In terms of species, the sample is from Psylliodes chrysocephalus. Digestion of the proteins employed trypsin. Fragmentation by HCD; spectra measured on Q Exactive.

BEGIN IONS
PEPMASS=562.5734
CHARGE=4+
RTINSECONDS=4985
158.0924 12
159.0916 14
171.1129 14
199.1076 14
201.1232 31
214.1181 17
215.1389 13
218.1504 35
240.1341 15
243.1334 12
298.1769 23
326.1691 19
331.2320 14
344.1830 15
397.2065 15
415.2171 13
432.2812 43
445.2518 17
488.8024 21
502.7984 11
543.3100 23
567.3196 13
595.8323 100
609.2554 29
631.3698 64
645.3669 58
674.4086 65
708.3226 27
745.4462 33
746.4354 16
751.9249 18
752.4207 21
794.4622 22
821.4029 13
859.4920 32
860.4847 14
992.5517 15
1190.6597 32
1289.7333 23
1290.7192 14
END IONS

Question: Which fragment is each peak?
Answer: 218.1504 is y2; 331.2320 is y3; 432.2812 is y4; 674.4086 is y6; 745.4462 is y7; 859.4920 is y8; 199.1076 is b2; 298.1769 is b3; 445.2518 is b4; 794.4622 is b7; 502.7984 is b9++; 567.3196 is b10++; 1190.6597 is b11; 595.8323 is b11++; 1289.7333 is b12; 645.3669 is b12++; 751.9249 is b14++; 201.1232 is y2-NH3; 543.3100 is y5-H2O; 171.1129 is a2; 214.1181 is internal VN; 215.1389 is internal TL; 243.1334 is internal IE; 326.1691 is internal LET-H2O; 344.1830 is internal LET; 397.2065 is internal PIEG; 415.2171 is internal ALET; 752.4207 is b14++ isotope

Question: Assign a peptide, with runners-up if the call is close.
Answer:
1) TPVFVLHPIEGVVNALETLAK (confident)

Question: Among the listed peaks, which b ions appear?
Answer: b2, b3, b4, b7, b9, b10, b11, b12 and b14.

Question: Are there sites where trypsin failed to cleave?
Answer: The peptide contains none.